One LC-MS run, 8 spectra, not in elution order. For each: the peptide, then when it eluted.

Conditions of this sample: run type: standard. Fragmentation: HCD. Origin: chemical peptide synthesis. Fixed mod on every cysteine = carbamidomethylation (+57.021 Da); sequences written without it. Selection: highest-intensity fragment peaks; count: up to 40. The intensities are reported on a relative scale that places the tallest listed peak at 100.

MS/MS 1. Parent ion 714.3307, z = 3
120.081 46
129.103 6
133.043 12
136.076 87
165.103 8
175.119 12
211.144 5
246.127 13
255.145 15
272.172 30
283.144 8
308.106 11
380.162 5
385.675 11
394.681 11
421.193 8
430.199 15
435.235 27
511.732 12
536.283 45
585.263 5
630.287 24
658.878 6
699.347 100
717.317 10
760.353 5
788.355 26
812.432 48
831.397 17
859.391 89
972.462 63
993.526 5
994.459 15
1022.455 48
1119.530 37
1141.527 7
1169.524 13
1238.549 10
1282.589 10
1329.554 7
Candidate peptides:
1) SRSPSDSAAYFCIYTYPR (firm)
Matched peaks:
y5: 699.347
b9: 859.391
imm Y: 136.076
y7: 972.462
y6: 812.432
b10: 1022.455
imm F: 120.081
y4: 536.283
y8: 1119.530
y2: 272.172
y3: 435.235
b8: 788.355
b6: 630.287
a9: 831.397
a10: 994.459
b9^2+: 430.199
y2-17: 255.145
b11: 1169.524
y1: 175.119
b10^2+: 511.732
imm C(cam): 133.043
int. FC: 308.106
b8-18^2+: 385.675
b8^2+: 394.681
y9: 1282.589
b7: 717.317
b9-18^2+: 421.193
b12: 1329.554
a11: 1141.527
b11^2+: 585.263
Eluted at 38.5 min

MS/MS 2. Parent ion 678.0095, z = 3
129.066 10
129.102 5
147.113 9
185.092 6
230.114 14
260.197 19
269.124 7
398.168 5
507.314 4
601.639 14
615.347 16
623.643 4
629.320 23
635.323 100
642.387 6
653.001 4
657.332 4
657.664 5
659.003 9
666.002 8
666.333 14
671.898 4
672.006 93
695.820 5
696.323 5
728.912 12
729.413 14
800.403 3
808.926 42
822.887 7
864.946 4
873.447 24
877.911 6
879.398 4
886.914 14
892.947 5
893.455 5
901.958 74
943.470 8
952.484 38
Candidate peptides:
1) GATGECNISERKSPGVEIK (firm)
Matched peaks:
y17^3+: 635.323
p-18^3+: 672.006
y16^2+: 901.958
y14^2+: 808.926
y17^2+: 952.484
y15^2+: 873.447
y2: 260.197
y11^2+: 615.347
y16^3+: 601.639
b17^2+: 886.914
b3: 230.114
y7: 729.413
y13^2+: 728.912
b2: 129.066
y18^3+: 659.003
y1: 147.113
b4-18: 269.124
b17-18^2+: 877.911
int. SP: 185.092
y6: 642.387
y16-17^2+: 893.455
y1-18: 129.102
b5-18: 398.168
b13^2+ 13C: 696.323
b13^2+: 695.820
y16-18^2+: 892.947
y9^2+: 507.314
y14-17^2+: 800.403
Eluted at 20.6 min

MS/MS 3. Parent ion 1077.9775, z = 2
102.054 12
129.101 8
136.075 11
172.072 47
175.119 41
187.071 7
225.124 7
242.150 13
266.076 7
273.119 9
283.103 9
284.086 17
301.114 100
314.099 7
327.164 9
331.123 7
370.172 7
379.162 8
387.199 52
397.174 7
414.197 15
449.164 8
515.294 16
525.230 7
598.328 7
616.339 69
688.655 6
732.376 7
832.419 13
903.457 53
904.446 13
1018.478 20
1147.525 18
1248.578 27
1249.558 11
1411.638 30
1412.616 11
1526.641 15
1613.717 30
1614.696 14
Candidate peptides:
1) NGELQSDYTEDATDTKPDR (firm)
Matched peaks:
b3: 301.114
y5: 616.339
y8: 903.457
y3: 387.199
b2: 172.072
y1: 175.119
y14: 1613.717
y12: 1411.638
y11: 1248.578
y9: 1018.478
y10: 1147.525
b3-17: 284.086
y4: 515.294
b4: 414.197
y13: 1526.641
int. LQ: 242.150
y7: 832.419
imm E: 102.054
imm Y: 136.075
a3: 273.119
b3-18: 283.103
y3-17: 370.172
b5-17: 525.230
y5-18: 598.328
int. QSD: 331.123
b4-17: 397.174
int. GE: 187.071
Eluted at 23.2 min

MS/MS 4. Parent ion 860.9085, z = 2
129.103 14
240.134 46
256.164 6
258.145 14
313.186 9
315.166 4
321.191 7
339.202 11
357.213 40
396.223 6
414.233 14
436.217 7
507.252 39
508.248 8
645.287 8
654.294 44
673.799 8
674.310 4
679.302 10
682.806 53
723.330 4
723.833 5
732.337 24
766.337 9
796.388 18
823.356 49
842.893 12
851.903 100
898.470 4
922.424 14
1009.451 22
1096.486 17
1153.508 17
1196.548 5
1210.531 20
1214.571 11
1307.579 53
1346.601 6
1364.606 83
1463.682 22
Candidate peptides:
1) EKVGPGGSSVGSGDASSSR (firm)
Matched peaks:
p-18^2+: 851.903
y16: 1364.606
y16^2+: 682.806
y15: 1307.579
y9: 823.356
b2-18: 240.134
y15^2+: 654.294
b3: 357.213
y5: 507.252
y17^2+: 732.337
y11: 1009.451
y17: 1463.682
y14: 1210.531
y18^2+: 796.388
y13: 1153.508
y12: 1096.486
b2: 258.145
y10: 922.424
b4: 414.233
b3-18: 339.202
b14: 1214.571
y7: 679.302
y8: 766.337
y15-18^2+: 645.287
y16-18^2+: 673.799
y4: 436.217
b4-18: 396.223
y16-18: 1346.601
y17-17^2+: 723.833
b14-18: 1196.548
y17-18^2+: 723.330
b10: 898.470
Eluted at 14.0 min

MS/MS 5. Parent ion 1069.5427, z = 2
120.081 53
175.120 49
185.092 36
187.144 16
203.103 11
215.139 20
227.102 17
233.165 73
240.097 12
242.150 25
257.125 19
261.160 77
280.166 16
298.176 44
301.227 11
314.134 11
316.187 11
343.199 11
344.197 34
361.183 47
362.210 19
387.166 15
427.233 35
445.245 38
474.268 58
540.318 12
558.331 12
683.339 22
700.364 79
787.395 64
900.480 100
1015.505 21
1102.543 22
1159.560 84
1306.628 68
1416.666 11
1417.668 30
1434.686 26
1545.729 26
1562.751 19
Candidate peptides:
1) FLTTLQQFGSDISPEIGER (firm)
Matched peaks:
y8: 900.480
y11: 1159.560
y6: 700.364
b2: 261.160
a2: 233.165
y12: 1306.628
y7: 787.395
y4: 474.268
imm F: 120.081
y1: 175.120
y3: 361.183
int. ISP: 298.176
b4-18: 445.245
int. SP: 185.092
b3-18: 344.197
y13-17: 1417.668
y13: 1434.686
y14-17: 1545.729
int. LQ: 242.150
y10: 1102.543
y6-17: 683.339
y9: 1015.505
int. LT: 215.139
y14: 1562.751
b3: 362.210
int. QQ: 257.125
int. PE: 227.102
int. LT-28: 187.144
int. ISP-18: 280.166
b5-18: 558.331
int. SPE: 314.134
y13-18: 1416.666
int. LTT: 316.187
int. TLQ: 343.199
int. TT: 203.103
Eluted at 49.0 min

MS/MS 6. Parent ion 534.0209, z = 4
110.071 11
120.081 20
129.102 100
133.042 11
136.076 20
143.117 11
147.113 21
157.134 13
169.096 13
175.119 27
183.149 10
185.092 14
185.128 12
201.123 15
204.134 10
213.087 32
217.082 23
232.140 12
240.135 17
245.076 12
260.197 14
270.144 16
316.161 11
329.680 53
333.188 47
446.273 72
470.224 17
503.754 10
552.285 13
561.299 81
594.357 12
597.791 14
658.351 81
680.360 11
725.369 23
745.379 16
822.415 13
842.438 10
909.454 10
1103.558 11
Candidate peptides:
1) DEKPPLCEKPPPSPDITGR (firm)
Matched peaks:
y5: 561.299
y6: 658.351
y4: 446.273
y6^2+: 329.680
y3: 333.188
int. PD: 213.087
y1: 175.119
a2: 217.082
int. PPLCEK: 725.369
b4: 470.224
y7: 745.379
int. PS: 185.092
b10^2+: 597.791
b2: 245.076
y2: 232.140
y3-17: 316.161
imm C(cam): 133.042
b6: 680.360
y8: 842.438
Eluted at 27.0 min

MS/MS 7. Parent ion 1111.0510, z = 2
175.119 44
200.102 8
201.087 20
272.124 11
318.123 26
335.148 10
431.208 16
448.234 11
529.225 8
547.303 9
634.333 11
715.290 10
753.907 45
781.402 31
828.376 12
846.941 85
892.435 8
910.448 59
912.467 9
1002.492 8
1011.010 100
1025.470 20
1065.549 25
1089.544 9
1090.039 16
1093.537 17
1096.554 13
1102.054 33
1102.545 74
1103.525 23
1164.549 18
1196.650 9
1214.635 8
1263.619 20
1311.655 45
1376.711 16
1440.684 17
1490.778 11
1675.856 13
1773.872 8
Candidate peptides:
1) AEAQEGELLVRDEFSVLCR (firm)
Matched peaks:
y17^2+: 1011.010
y14^2+: 846.941
p-17^2+: 1102.545
y7: 910.448
b12: 1311.655
y12^2+: 753.907
y1: 175.119
p-18^2+: 1102.054
y6: 781.402
y2-17: 318.123
y10-17: 1263.619
y8: 1025.470
b2: 201.087
y9-17: 1164.549
b13: 1440.684
y3-17: 431.208
y11-17: 1376.711
y14-17: 1675.856
b8: 828.376
y3: 448.234
b3: 272.124
y5: 634.333
y2: 335.148
b7: 715.290
y4: 547.303
y17-17^2+: 1002.492
b16: 1773.872
y7-18: 892.435
b5: 529.225
int. AQ: 200.102
Eluted at 45.3 min

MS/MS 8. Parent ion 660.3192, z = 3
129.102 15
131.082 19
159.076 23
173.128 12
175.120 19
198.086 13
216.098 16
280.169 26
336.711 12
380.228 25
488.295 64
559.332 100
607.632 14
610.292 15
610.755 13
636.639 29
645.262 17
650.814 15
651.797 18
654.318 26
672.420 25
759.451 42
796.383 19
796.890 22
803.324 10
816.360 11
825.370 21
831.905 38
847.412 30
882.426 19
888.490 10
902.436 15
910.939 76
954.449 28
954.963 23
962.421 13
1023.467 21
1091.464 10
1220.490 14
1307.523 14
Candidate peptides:
1) ASGTASRSEDEESLAGQKR (firm)
Matched peaks:
y5: 559.332
y17^2+: 910.939
y4: 488.295
y7: 759.451
y15^2+: 831.905
y18^3+: 636.639
y18^2+: 954.449
p-18^3+: 654.318
y5^2+: 280.169
y7^2+: 380.228
y6: 672.420
b2: 159.076
y14^2+ 13C: 796.890
a2: 131.082
y16^2+: 882.426
y1: 175.120
y14^2+: 796.383
b13-18^2+: 645.262
b3: 216.098
y17-17^2+: 902.436
b13: 1307.523
y17^3+: 607.632
b12: 1220.490
b3-18: 198.086
b12^2+: 610.755
b10: 962.421
y6^2+: 336.711
y8: 888.490
b11: 1091.464
Eluted at 14.3 min